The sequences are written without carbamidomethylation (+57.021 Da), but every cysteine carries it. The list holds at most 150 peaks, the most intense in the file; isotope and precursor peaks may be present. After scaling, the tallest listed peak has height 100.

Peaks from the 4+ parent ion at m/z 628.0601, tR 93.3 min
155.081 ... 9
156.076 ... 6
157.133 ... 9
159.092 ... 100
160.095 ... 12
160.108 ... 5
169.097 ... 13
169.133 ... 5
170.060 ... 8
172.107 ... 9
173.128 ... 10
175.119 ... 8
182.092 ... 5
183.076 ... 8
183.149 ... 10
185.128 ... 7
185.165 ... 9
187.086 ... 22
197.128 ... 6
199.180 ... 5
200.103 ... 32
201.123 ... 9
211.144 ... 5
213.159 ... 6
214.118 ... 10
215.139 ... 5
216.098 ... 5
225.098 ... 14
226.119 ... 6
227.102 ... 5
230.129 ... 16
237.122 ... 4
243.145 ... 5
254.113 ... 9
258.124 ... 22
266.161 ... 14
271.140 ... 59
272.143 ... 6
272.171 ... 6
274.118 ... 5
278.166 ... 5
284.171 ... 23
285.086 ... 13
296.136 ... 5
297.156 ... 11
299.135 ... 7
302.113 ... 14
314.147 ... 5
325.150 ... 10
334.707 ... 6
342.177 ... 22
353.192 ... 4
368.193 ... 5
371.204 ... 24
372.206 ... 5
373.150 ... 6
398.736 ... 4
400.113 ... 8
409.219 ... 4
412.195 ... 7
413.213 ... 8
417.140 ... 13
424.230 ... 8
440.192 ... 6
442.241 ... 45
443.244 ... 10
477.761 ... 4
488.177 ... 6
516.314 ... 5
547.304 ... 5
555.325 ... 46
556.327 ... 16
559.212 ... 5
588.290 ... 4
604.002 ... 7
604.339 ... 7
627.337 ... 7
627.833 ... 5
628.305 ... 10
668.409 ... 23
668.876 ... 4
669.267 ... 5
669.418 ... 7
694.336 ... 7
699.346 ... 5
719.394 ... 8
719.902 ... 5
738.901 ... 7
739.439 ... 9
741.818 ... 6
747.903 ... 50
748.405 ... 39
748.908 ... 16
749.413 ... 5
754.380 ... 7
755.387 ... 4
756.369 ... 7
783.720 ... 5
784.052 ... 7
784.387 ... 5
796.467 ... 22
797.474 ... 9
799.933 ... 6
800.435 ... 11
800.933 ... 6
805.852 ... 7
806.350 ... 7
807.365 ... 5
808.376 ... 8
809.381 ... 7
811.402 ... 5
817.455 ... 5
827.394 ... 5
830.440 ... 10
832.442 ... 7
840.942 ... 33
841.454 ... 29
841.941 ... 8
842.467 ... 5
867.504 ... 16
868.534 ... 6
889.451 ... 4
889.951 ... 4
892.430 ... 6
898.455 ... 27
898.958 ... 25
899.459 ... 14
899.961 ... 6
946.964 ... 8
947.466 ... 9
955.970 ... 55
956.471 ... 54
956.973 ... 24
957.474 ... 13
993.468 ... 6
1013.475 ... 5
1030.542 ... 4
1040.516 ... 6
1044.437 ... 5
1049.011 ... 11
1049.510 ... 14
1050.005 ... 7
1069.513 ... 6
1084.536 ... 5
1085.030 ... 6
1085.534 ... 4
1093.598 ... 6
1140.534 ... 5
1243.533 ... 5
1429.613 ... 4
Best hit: AAQAAWDDWGTRSPEAGALLASHK [0.95]
Mods: none | Monoisotopic mass: 2508.2146 Da | Precursor error: -1.3 ppm | Matched intensity: 68% | Bond coverage: 18 of 23 | Observed mass: 2508.211 Da | Order not fixed by the main ion series: A1-Q3, R12-S13, P14-E15, H23-K24
Ion assignments: internal AL-CO (157.133); imm W (159.092); imm W M+1 (160.095); internal AQ-CO (172.107); internal AL (185.128); internal AQ (200.103); internal SH (225.098); internal PE (227.102); internal AW-CO (230.129); a3 (243.145); b3-NH3 (254.113); internal AW (258.124); y8(3+) (266.161); b3 (271.140); b3 M+1 (272.143); internal WD-CO (274.118); y5(2+) (278.166); y2 (284.171); internal ASH (296.136); internal WD (302.113); b4-NH3 (325.150); y6(2+) (334.707); b4 (342.177); y3-H2O (353.192); y3 (371.204); y3 M+1 (372.206); internal AWD (373.150); y8(2+) (398.736); internal LASH (409.219); b5 (413.213); internal WDD (417.140); y4-H2O (424.230); y4 (442.241); y4 M+1 (443.244); internal AWDD (488.177); y11(2+) (547.304); y5 (555.325); y5 M+1 (556.327); y6 (668.409); y13(2+) (668.876); y6 M+1 (669.418); y14(2+) (719.394); y14(2+) M+1 (719.902); y15-H2O(2+) (738.901); y7 (739.439); y15(2+) (747.903); y15(2+) M+1 (748.405); y15(2+) M+2 (748.908); y15(2+) M+3 (749.413); y8 (796.467); y8 M+1 (797.474); y16(2+) (840.942); y9 (867.504); y17-H2O(2+) (889.451); y17-H2O(2+) M+1 (889.951); y17(2+) (898.455); y17(2+) M+1 (898.958); y17(2+) M+2 (899.459); y17(2+) M+3 (899.961); y18-H2O(2+) (946.964); y18-H2O(2+) M+1 (947.466); y18(2+) (955.970); y18(2+) M+1 (956.471); y18(2+) M+2 (956.973); y18(2+) M+3 (957.474); y19(2+) (1049.011); y19(2+) M+1 (1049.510); y19(2+) M+2 (1050.005); y20(2+) (1084.536); y20(2+) M+1 (1085.030); y20(2+) M+2 (1085.534); y11 (1093.598)

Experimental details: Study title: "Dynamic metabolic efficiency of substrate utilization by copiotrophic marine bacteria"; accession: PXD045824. The study covers Alteromonas macleodii and Ruegeria pomeroyi DSS-3. Sample conditions: strain: DSS-3; material: cells; medium: glucose + acetate. Digestion protease: trypsin. Instrument | Orbitrap Fusion.